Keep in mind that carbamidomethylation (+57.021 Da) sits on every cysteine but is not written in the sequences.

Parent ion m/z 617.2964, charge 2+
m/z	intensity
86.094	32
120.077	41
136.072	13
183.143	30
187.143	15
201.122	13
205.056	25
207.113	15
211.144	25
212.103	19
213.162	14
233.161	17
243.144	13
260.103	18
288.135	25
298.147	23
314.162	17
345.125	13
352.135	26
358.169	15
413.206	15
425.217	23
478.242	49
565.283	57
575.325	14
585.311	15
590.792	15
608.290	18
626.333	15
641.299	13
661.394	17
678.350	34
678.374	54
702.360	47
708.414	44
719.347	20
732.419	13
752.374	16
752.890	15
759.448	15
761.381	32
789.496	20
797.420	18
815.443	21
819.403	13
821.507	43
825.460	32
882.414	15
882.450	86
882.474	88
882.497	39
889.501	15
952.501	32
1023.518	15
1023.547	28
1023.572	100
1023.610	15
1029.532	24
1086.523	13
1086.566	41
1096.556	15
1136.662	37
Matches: {"M[Oxidation]GFGFLSMTAR": "99%"}
PTMs: oxidation on M1
Bond coverage: 6 of 10
Protein: Protein lin-28 homolog A (LIN28A, Q9H9Z2)
Position in protein: 51-61
Protein's organism: Homo sapiens
Order not fixed by the main ion series: G4-F5, M8-R11
Assigned peaks:
86.094	32	immonium L/I
120.077	41	none
136.072	13	none
183.143	30	none
187.143	15	none
201.122	13	none
205.056	25	none
207.113	15	none
211.144	25	none
212.103	19	none
213.162	14	none
233.161	17	none
243.144	13	none
260.103	18	none
288.135	25	b3-CH4SO
298.147	23	none
314.162	17	none
345.125	13	none
352.135	26	b3
358.169	15	none
413.206	15	none
425.217	23	none
478.242	49	y4
565.283	57	y5
575.325	14	none
585.311	15	none
590.792	15	none
608.290	18	parent-H2O++
626.333	15	none
641.299	13	none
661.394	17	none
678.350	34	y6
678.374	54	none
702.360	47	none
708.414	44	none
719.347	20	none
732.419	13	none
752.374	16	none
752.890	15	none
759.448	15	none
761.381	32	none
789.496	20	none
797.420	18	none
815.443	21	none
819.403	13	none
821.507	43	none
825.460	32	none
882.414	15	none
882.450	86	y8
882.474	88	none
882.497	39	none
889.501	15	none
952.501	32	none
1023.518	15	none
1023.547	28	none
1023.572	100	none
1023.610	15	none
1029.532	24	y9
1086.523	13	y10
1086.566	41	none
1096.556	15	none
1136.662	37	none

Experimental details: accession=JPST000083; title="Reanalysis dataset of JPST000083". Taxon: Homo sapiens. Experimental condition: strain: 414C2 induced pluripotent stem cell line; material: cells. Digested with trypsin. Instrument: TripleTOF 5600.